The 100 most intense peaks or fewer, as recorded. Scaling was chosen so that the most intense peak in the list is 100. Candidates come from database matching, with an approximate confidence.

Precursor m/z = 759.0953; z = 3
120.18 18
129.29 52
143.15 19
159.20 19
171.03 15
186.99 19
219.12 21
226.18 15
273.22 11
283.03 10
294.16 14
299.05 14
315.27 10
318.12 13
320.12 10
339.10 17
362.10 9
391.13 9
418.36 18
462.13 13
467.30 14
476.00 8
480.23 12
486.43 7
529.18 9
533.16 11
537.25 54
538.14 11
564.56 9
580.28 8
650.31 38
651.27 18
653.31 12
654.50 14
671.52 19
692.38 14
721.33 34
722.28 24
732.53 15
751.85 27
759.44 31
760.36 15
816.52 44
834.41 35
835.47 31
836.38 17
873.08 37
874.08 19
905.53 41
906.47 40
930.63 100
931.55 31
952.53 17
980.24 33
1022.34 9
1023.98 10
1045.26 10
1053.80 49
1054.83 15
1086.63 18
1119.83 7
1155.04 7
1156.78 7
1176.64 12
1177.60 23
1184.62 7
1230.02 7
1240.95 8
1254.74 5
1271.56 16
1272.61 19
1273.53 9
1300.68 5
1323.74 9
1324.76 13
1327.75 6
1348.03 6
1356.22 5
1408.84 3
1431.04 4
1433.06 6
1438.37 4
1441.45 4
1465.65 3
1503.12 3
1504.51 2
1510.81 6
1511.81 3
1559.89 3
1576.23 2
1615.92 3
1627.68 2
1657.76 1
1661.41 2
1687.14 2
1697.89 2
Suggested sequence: SVKPQILSVFGDVALAIGGEFK
Assignment confidence: 0.99
Also possible: none in contention
Elemental formula: C106H171N25O30
Calculated mass: 2274.2624 Da
Error: +0.7 ppm
Share of listed intensity explained: 26%
Backbone bonds with an ion: 13 of 21
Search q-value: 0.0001
Peak annotations: 537.25 is y(5), 905.53 is y(9), 650.31 is y(6), 834.41 is y(8), 721.33 is y(7), 186.99 is b(2), 120.18 is imm(F), 651.27 is y(6) 13C, 952.53 is b(9), 1271.56 is b(12), 294.16 is y(2), 462.13 is y(4)-H2O, 1176.64 is y(12), 653.31 is b(6) or y(13)-H2O++, 480.23 is y(4), 538.14 is y(5) 13C, 1045.26 is y(20)++, 315.27 is b(3), 1323.74 is y(13), 1156.78 is b(11)

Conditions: The sample was obtained from Xenopus laevis. Recorded for this sample: material: egg extract; extract: biotinylated H3.3 N-terminal tail peptide pull-down, streptavidin beads. Digestion enzyme: trypsin. Fragmentation: HCD; instrument: Orbitrap Fusion. Expect fragment mass errors of up to 0.5 m/z.